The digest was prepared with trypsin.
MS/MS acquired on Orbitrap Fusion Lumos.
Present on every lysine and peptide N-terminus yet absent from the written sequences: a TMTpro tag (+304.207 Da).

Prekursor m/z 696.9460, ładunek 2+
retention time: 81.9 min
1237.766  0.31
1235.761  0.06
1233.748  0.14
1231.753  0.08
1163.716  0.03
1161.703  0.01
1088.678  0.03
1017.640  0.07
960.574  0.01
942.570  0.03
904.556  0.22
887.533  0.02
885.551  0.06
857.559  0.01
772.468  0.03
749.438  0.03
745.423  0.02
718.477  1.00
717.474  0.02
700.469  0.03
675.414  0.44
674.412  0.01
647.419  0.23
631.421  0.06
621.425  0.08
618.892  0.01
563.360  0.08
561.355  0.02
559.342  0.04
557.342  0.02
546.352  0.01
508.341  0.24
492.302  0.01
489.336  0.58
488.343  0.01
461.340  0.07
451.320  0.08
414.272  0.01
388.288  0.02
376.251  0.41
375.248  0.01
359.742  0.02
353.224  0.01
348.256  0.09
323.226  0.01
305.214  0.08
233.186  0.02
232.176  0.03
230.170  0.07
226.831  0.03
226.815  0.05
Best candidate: ALWPLGK
Reliability: 99%
Formula: C55[13C]14H111N11[15N]4O14
Calculated mass: 1391.8786 Da
Precursor mass error: -0.8 ppm
Backbone bonds with an ion: 6 of 6
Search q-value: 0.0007
Neutral mass: 1391.877 Da
Stretches of unproven order: none
Ions assigned:
1237.766  0.31 = none
1235.761  0.06 = none
1233.748  0.14 = none
1231.753  0.08 = none
1163.716  0.03 = none
1161.703  0.01 = none
1088.678  0.03 = none
1017.640  0.07 = y(6)
960.574  0.01 = none
942.570  0.03 = b(6)
904.556  0.22 = y(5)
887.533  0.02 = y(5)-NH3
885.551  0.06 = b(5)
857.559  0.01 = a(5)
772.468  0.03 = b(4)
749.438  0.03 = none
745.423  0.02 = none
718.477  1.00 = y(4)
717.474  0.02 = none
700.469  0.03 = y(4)-H2O
675.414  0.44 = b(3)
674.412  0.01 = none
647.419  0.23 = a(3)
631.421  0.06 = none
621.425  0.08 = y(3)
618.892  0.01 = none
563.360  0.08 = none
561.355  0.02 = none
559.342  0.04 = none
557.342  0.02 = none
546.352  0.01 = none
508.341  0.24 = y(2)
492.302  0.01 = none
489.336  0.58 = b(2)
488.343  0.01 = none
461.340  0.07 = a(2)
451.320  0.08 = y(1)
414.272  0.01 = none
388.288  0.02 = none
376.251  0.41 = b(1)
375.248  0.01 = none
359.742  0.02 = y(4)²⁺
353.224  0.01 = none
348.256  0.09 = a(1)
323.226  0.01 = none
305.214  0.08 = cleaved tag
233.186  0.02 = none
232.176  0.03 = none
230.170  0.07 = none
226.831  0.03 = none
226.815  0.05 = none